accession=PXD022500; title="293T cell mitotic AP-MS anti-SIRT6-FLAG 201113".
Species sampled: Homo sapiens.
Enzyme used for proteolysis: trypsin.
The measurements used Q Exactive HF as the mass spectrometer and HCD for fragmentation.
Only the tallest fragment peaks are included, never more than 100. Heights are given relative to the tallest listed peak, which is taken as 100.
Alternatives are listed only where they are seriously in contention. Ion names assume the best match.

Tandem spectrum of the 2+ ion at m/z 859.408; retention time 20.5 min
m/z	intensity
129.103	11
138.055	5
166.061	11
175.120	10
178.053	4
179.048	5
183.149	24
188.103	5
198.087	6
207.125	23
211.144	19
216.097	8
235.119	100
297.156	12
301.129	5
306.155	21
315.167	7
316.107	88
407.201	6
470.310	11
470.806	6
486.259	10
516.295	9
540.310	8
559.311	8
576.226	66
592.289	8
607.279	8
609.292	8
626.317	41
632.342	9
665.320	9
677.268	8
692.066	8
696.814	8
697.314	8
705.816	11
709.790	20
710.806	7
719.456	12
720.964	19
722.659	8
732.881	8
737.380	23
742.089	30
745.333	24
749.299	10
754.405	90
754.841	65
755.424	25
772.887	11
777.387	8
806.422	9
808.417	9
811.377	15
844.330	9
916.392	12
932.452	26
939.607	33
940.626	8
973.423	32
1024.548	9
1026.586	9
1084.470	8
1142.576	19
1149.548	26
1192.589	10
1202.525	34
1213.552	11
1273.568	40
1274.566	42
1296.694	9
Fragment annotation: y2 at 316.107; y4 at 576.226; y12 M+1 at 1274.566; y12 at 1273.568; y11 at 1202.525; y9 at 973.423; a2 at 183.149; y14-H2O^2 at 745.333; internal PHA at 306.155; b12 at 1142.576; b2 at 211.144; internal GPAA at 297.156; y8 at 916.392; y13^2 at 705.816; b5 at 516.295; y5 at 677.268; y10-NH3 at 1084.470; y13-NH3^2 at 697.314; y13-H2O^2 at 696.814; internal PHAT at 407.201; y1 at 179.048
Peptide: PLPHATQGPAATPYHC(+57.02)
Assignment confidence: 99%
Also possible: none in contention
Chemical formula: C76H112N22O22S
Source protein: Large ribosomal subunit protein uL4m (MRPL4, Q9BYD3)
Position in protein: 296-311
Species: Homo sapiens
Order not shown by the fragments: P1-L2, T6-Q7, P9-A11, P13-Y14